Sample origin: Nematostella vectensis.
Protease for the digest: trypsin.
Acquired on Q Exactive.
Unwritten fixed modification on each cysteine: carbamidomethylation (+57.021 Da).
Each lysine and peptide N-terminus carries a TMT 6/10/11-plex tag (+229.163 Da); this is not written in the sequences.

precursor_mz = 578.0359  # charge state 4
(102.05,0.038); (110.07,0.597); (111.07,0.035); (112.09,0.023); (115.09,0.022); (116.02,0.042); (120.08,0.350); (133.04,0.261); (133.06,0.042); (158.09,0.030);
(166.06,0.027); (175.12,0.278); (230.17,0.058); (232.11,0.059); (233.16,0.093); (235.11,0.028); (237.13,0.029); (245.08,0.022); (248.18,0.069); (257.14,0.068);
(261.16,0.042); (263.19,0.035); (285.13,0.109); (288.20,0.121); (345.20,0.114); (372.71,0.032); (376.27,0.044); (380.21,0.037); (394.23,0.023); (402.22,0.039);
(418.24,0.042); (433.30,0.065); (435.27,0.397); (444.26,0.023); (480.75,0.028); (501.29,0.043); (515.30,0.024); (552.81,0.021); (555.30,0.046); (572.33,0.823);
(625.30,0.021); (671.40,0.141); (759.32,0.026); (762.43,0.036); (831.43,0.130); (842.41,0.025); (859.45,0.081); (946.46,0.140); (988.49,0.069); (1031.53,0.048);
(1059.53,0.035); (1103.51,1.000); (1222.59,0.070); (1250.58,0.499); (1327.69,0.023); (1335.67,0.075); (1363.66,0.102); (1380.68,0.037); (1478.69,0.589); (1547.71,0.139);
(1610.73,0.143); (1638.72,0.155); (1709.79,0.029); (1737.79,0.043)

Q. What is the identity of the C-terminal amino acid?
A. Arginine, written R.

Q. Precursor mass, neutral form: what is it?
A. 2308.114 Da, the result of (m/z minus 1.00728) times 4.

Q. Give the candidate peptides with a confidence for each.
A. {"DVGSRDEDFIDCVHFIR": 0.99}

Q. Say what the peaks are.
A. imm E at 102.05, imm H at 110.07, imm H 13C at 111.07, imm R-NH3 at 112.09, imm F at 120.08, imm C(cam) at 133.04, y1-NH3 at 158.09, y1 at 175.12, intact tag at 230.17, internal FI-CO at 233.16, internal VH at 237.13, internal DE at 245.08, internal HF-CO at 257.14, internal FI at 261.16, internal HF at 285.13, y2 at 288.20, b1 at 345.20, b5++ at 372.71, y3-NH3 at 418.24, y3 at 435.27, b2 at 444.26, b3 at 501.29, y4-NH3 at 555.30, y4 at 572.33, y5 at 671.40, y6 at 831.43, b6-NH3 at 842.41, b6 at 859.45, y7 at 946.46, b7 at 988.49, y8 at 1059.53, b8 at 1103.51, a9 at 1222.59, b9 at 1250.58, a10 at 1335.67, b10 at 1363.66, b11 at 1478.69, a12 at 1610.73, b12 at 1638.72, a13 at 1709.79, b13 at 1737.79

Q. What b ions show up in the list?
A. b1, b2, b3, b5, b6, b7, b8, b9, b10, b11, b12 and b13.

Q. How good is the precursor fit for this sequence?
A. Calculated m/z 578.0350 implies an error of +1.5 ppm.

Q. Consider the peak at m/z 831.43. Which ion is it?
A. m/z 831.43, ion y6, the last 6 residues (CVHFIR), charge 1+.